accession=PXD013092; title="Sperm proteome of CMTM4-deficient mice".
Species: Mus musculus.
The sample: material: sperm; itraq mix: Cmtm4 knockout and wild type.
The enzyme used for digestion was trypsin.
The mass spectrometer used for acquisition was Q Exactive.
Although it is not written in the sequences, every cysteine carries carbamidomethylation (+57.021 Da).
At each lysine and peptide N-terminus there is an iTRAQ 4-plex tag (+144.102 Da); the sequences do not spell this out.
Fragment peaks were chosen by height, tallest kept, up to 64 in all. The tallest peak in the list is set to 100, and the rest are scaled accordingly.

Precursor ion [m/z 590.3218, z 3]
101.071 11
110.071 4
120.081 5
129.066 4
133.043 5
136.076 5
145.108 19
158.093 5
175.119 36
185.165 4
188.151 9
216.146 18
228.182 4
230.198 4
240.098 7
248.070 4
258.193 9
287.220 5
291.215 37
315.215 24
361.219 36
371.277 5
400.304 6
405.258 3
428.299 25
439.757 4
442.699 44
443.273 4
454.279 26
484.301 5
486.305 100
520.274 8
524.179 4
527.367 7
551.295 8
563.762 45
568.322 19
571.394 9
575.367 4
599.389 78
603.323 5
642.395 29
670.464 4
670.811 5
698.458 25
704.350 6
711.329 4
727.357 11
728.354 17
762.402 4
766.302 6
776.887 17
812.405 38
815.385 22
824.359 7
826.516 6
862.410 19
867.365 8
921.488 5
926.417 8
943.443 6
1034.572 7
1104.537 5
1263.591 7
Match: LLDLVQQSCNYK
Confidence in the match: near certain
Modifications: only the fixed ones; Molecular formula: C72[13C]6H129N19[15N]2O23S; Calculated mass: 1767.9433 Da; Precursor error: +0.2 ppm; Matched intensity: 46%; Backbone bonds with an ion: 11 of 11; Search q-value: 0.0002; Organism: Mus musculus
Fragment ions: b3 = 486.31; b4 = 599.39; y1 = 291.22; y2 = 454.28; b5 = 698.46; y5 = 815.39; cleaved tag = 145.11; y3 = 568.32; y4 = 728.35; immonium Q = 101.07; a4 = 571.39; b1 = 258.19; y3-NH3 = 551.30; y6-NH3 = 926.42; y6 = 943.44; b6 = 826.52; b2 = 371.28; immonium Y = 136.08; immonium C(cam) = 133.04; y4-NH3 = 711.33; a5 = 670.46; a1 = 230.20; internal SC = 248.07